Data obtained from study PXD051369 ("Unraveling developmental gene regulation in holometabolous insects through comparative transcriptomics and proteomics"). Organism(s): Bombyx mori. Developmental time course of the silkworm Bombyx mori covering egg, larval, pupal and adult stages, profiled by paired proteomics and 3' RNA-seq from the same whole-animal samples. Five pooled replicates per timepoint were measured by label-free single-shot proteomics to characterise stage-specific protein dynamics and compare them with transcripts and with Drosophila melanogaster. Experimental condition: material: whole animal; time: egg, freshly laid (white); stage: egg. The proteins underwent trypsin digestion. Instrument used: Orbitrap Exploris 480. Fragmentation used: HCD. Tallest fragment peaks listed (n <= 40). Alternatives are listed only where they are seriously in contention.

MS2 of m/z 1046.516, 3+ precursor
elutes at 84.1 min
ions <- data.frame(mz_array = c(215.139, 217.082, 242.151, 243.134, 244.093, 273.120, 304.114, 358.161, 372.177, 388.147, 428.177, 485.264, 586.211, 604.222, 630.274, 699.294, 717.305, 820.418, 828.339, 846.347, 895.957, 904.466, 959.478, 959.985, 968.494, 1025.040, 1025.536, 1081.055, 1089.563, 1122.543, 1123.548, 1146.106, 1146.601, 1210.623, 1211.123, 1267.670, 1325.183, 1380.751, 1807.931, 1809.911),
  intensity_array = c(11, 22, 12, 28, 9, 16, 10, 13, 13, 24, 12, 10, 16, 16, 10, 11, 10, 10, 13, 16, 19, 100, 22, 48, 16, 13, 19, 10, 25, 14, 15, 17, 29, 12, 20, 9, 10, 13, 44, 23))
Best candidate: unidentified